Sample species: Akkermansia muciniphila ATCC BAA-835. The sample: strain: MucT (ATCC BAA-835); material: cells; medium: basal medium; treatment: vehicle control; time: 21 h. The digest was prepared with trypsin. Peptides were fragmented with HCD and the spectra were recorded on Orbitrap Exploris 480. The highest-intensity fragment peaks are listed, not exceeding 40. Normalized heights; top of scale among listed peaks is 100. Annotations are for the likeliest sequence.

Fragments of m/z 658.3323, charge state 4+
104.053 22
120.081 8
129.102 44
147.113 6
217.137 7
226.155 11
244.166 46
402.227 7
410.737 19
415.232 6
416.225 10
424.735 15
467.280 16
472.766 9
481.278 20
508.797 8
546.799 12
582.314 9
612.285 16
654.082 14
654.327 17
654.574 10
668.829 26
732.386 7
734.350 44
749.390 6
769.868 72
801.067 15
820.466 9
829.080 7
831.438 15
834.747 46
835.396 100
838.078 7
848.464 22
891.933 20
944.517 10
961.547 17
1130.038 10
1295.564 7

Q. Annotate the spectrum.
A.
mz,ion
147.113,y1 +K
244.166,y2 +P
415.232,y4 +GN
612.285,y10^2
668.829,y11^2 +I
734.350,y12^2 +M
769.868,y13^2 +A
835.396,y14^2 +M
891.933,y15^2 +L
801.067,y20^3
834.747,y21^3 +T
749.390,b6
848.464,b7 +V
424.735,b7^2
961.547,b8 +L
481.278,b8^2
546.799,b9^2 +M
582.314,b10^2 +A
129.102,y1-H2O
226.155,y2-H2O
831.438,b7-NH3
416.225,b7-NH3^2
944.517,b8-NH3
472.766,b8-NH3^2
820.466,a7
654.082,prec-NH3^4
104.053,immonium M
120.081,immonium F
654.327,prec-NH3^4 isotope
654.574,prec-NH3^4 2nd isotope

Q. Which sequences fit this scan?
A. KTFRESVLMAMIFRDMMQGNPK
Est. probability: 99%

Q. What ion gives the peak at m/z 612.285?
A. The peak at m/z 612.285 is the ion y10^2, which here means the last 10 residues (FRDMMQGNPK), charge 2+.

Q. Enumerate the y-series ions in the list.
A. y1, y2, y4, y10, y11, y12, y13, y14, y15, y20 and y21.

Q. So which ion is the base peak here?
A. m/z 835.396, ion y14^2, the last 14 residues (MAMIFRDMMQGNPK), charge 2+.